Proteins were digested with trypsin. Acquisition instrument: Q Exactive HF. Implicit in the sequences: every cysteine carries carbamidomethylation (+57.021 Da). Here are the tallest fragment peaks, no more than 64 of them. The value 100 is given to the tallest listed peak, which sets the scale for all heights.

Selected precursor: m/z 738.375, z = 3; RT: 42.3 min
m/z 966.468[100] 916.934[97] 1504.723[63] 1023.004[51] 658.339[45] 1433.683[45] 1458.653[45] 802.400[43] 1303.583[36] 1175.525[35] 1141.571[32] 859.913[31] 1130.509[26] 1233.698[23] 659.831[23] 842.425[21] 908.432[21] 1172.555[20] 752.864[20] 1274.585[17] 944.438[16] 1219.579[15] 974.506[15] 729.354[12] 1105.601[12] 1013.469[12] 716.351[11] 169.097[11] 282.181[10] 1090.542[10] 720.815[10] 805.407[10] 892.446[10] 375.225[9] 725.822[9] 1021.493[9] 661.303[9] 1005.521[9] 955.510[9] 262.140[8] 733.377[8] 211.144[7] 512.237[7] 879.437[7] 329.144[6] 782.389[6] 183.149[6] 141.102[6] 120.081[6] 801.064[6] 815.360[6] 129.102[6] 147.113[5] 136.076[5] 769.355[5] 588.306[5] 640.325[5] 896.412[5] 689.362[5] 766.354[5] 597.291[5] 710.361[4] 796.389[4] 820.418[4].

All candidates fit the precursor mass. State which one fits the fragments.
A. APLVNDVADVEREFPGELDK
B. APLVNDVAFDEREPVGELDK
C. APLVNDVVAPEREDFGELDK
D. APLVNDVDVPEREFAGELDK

The answer is A. Matching the b and y ions to the spectrum gives 19 for A, 13 for B, 13 for C and 14 for D.

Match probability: 0.99
Fragment ions:
- 120.08: imm F
- 129.10: y1-H2O
- 141.10: a2
- 147.11: y1
- 169.10: b2
- 183.15: internal PL-CO
- 211.14: internal PL
- 262.14: y2
- 282.18: b3
- 329.14: internal VND
- 375.23: y3
- 512.24: internal PGELD
- 640.33: b12^2
- 658.34: y6
- 659.83: y11^2
- 752.86: y13^2
- 802.40: y14^2
- 805.41: y7
- 859.91: y15^2
- 908.43: y16-NH3^2
- 916.93: y16^2
- 966.47: y17^2
- 1023.00: y18^2
- 1090.54: y9
- 1219.58: y10
- 1433.68: y12
- 1504.72: y13